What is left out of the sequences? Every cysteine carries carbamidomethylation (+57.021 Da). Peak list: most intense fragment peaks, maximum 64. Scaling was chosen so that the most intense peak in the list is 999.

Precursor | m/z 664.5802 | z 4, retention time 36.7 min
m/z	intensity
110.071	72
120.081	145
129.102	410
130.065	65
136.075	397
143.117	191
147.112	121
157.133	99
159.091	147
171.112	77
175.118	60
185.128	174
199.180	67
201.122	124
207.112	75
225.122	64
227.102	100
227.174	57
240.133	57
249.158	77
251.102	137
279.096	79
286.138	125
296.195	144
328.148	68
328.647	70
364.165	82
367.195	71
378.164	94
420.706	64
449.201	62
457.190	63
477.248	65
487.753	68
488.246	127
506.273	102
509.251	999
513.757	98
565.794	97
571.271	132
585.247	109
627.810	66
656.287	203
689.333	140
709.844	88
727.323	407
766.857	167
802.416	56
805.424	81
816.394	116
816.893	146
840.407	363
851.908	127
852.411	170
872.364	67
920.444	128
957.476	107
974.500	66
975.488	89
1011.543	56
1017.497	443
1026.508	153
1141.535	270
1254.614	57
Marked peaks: none
Proposed peptide: no reliable match

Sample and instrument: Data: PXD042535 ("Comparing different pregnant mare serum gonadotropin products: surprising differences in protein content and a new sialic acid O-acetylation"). The biological material was derived from Equus caballus. Experimental condition: material: pregnant mare serum gonadotropin product; product: company A. Proteolysis: trypsin. Data acquired on Q Exactive.